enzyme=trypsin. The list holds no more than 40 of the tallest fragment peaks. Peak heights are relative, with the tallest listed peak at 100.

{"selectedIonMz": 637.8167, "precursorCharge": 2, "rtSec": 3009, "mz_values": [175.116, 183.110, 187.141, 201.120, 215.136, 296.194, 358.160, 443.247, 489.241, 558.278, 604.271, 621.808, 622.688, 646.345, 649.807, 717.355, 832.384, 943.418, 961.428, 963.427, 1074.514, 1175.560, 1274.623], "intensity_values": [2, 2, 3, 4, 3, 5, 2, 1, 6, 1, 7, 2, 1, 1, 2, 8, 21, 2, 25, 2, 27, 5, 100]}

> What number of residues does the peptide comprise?
It contains 11 residues.

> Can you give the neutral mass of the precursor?
1273.619 Da, from (m/z − 1.00728) × 2.

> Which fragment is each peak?
175.116 y1 +R; 489.241 y4 +NAE; 604.271 y5 +D; 717.355 y6 +L; 832.384 y7 +D; 961.428 y8 +E; 1074.514 y9 +L; 1175.560 y10 +T; 201.120 b2 +VT; 443.247 b4 +LE; 558.278 b5 +D; 943.418 y8-H2O; 183.110 b2-H2O; 296.194 b3-H2O; 1274.623 p; 358.160 int(LED)

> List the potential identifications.
#1 VTLEDLDNAER - secure